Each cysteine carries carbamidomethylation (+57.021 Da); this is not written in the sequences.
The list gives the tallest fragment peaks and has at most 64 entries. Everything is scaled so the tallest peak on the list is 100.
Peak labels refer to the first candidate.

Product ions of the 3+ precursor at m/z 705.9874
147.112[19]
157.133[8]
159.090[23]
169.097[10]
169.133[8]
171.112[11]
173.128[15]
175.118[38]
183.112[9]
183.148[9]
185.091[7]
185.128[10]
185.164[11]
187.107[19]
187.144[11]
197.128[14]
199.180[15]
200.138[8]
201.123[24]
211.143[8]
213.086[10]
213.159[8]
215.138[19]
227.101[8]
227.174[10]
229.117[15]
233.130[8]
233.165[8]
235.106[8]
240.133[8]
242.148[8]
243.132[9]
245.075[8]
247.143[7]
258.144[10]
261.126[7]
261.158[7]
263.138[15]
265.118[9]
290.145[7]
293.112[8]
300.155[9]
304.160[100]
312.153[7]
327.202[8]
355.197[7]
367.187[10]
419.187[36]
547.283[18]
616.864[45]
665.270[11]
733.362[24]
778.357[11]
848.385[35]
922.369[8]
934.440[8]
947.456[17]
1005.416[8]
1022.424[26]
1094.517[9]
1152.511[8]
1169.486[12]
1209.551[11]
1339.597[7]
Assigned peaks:
- y1, 175.118
- y2, 304.160
- y3, 419.187
- y4, 547.283
- y5, 733.362
- y5^2+, 367.187
- y6, 848.385
- y7, 947.456
- y8, 1094.517
- y9, 1209.551
- b5, 665.270
- b6, 778.357
- b8, 1022.424
- b9, 1169.486
- b8-17, 1005.416
- internal DI-28, 201.123
- internal IE-28, 215.138
- internal DI, 229.117
- internal IE, 243.132
- internal ED, 245.075
- internal FV, 247.143
- internal YE-28, 265.118
- internal YE, 293.112
- imm. W, 159.090
What it could be:
* KYEEDIEDFVDWKN(deam)Q(deam)R [very strong]
PTMs: deamidation on N14 and deamidation on Q15
Monoisotopic mass: 2114.9433 Da
Precursor mass error: -1.4 ppm
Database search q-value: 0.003

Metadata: The enzyme used for digestion was trypsin. The fragmentation method was HCD, and the measurements were made on Q Exactive Plus.